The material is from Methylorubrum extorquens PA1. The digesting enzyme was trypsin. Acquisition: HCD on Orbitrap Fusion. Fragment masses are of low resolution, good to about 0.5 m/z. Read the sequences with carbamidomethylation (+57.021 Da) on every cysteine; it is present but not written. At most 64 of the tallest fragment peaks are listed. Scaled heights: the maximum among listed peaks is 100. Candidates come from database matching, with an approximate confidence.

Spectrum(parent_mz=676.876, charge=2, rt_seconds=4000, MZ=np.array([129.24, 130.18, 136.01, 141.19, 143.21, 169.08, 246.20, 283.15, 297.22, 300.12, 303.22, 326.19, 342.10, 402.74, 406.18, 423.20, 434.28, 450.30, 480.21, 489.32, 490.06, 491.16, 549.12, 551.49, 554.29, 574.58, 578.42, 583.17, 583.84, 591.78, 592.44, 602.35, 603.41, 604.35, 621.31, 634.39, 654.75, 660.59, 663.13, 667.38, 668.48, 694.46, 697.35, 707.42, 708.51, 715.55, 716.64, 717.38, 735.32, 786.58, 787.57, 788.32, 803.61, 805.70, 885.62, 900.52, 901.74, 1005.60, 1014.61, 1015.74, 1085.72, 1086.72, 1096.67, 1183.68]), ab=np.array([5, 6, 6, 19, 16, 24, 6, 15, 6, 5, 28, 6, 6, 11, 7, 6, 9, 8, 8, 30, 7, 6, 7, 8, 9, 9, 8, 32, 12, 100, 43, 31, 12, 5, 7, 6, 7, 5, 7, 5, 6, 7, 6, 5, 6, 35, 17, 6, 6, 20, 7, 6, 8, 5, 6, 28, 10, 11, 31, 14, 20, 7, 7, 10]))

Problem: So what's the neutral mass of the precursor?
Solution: Multiplying (m/z − 1.00728) by 2 gives a neutral mass of 1351.737 Da.

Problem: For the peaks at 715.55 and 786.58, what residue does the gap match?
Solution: The spacing comes out at 71.03. That corresponds to alanine (A), residue mass 71.04.

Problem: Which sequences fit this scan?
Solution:
- GLPANNALLWGAR 99%

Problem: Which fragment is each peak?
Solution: 143.21 = a2+; 246.20 = y2+; 303.22 = y3+; 489.32 = y4+; 591.78 = y11++; 602.35 = y5+; 603.41 = y5+ 13C; 621.31 = b7-NH3+; 715.55 = y6+; 716.64 = y6+ 13C; 786.58 = y7+; 787.57 = y7+ 13C; 900.52 = y8+; 1014.61 = y9+; 1015.74 = y9+ 13C; 1085.72 = y10+; 1086.72 = y10+ 13C

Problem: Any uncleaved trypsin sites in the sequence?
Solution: Missed sites: 0.

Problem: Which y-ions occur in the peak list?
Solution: y2, y3, y4, y5, y6, y7, y8, y9, y10 and y11.

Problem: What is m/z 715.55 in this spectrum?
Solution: m/z 715.55, ion y6+, the last 6 residues (LLWGAR), charge 1+.

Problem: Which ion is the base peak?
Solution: At m/z 591.78: y11++, corresponding to the last 11 residues (PANNALLWGAR), charge 2+.